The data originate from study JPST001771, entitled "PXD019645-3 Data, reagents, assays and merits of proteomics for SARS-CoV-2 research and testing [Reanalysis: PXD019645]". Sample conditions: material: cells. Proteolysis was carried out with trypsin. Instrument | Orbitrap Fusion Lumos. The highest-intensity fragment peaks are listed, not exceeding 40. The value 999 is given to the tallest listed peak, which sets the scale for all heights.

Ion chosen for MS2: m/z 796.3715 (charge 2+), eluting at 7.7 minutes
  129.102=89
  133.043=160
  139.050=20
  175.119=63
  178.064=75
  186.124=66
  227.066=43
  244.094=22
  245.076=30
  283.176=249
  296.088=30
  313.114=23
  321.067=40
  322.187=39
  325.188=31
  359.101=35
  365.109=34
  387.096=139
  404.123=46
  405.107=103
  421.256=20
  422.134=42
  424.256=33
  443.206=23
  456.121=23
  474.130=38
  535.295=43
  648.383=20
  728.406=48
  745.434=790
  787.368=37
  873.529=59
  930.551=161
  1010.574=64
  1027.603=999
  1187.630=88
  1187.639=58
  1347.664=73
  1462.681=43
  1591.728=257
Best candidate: EDC[+57.0215]C[+57.0215]PGKPLNVFR, probability 99%
Modified residues: carbamidomethylation on C3 and carbamidomethylation on C4
Molecular formula: C67H106N20O21S2
Precursor mass error: +0.1 ppm
Share of listed intensity explained: 87%
Cleavages seen: 12 of 12
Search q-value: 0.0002
Fragment matches:
1027.60,y9+
745.43,y6+
1591.73,p+
283.18,int. PGK
930.55,y8+
133.04,C(cam) immonium
387.10,b3-H2O+
405.11,b3+
1347.66,y11+
186.12,int. GK
1010.57,y9-NH3+
175.12,y1+
873.53,y7+
1187.64,y10+
728.41,y6-NH3+
535.30,y4+
227.07,b2-H2O+
1462.68,y12+
321.07,int. C[+57.0215]C[+57.0215]
322.19,y2+
787.37,p-H2O++
424.26,int. PLNV
325.19,int. PLN
245.08,b2+
443.21,int. C[+57.0215]PGK
648.38,y5+
421.26,y3+